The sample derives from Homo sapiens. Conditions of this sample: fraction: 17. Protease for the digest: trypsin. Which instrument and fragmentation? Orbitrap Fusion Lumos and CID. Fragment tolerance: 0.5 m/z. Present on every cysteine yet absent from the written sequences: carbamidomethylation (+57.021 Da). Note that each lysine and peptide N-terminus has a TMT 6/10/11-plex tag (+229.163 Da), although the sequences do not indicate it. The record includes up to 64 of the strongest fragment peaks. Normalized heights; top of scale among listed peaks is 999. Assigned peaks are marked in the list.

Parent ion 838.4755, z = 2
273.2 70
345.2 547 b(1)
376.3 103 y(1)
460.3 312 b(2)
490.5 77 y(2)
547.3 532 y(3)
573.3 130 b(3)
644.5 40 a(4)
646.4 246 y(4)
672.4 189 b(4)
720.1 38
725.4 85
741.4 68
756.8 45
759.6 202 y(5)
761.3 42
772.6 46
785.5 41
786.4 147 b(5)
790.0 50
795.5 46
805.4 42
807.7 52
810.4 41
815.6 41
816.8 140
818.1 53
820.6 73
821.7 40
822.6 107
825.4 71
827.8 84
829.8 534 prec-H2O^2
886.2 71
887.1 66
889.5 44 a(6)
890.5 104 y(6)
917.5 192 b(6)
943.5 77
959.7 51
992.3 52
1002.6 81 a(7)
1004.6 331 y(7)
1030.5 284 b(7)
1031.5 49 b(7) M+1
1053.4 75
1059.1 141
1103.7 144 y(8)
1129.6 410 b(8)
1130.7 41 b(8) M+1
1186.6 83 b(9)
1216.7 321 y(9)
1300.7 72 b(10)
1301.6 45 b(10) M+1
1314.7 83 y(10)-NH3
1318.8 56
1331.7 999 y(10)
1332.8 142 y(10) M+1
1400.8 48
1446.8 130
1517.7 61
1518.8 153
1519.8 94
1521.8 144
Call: N(+0.98)DIVNMLVGNK
Estimated probability: 0.99
PTMs: deamidation on N1
Formula: C67[13C]8H128N16[15N]2O22S
Precursor mass error: -0.9 ppm
Bonds covered: 10 of 10
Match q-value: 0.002
Measured neutral mass: 1674.936 Da